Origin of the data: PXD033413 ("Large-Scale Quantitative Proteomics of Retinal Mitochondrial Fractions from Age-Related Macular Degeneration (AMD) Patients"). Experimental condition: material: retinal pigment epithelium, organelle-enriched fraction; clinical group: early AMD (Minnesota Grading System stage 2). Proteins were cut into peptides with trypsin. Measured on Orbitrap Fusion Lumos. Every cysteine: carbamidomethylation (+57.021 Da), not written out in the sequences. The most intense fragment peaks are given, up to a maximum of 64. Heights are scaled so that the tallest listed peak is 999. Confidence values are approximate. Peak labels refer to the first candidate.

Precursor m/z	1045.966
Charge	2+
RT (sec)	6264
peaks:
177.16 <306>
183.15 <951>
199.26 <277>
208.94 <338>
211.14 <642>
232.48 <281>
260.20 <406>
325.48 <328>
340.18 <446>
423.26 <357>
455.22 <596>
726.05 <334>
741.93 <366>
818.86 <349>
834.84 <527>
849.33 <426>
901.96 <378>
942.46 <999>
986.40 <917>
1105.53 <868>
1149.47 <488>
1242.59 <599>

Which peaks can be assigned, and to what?
y2 = 260.20, y3 = 423.26, y8 = 942.46, y9 = 1105.53, y10 = 1242.59, y13++ = 818.86, b2 = 211.14, b3 = 340.18, b4 = 455.22, b7 = 849.33, b8 = 986.40, b9 = 1149.47, b14++ = 834.84, a2 = 183.15

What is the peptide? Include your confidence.
PLEDSCFHYGFNSNYLK, confident, 99%

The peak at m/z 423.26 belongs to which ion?
Peak m/z 423.26 -> y3: the last 3 residues (YLK), charge 1+.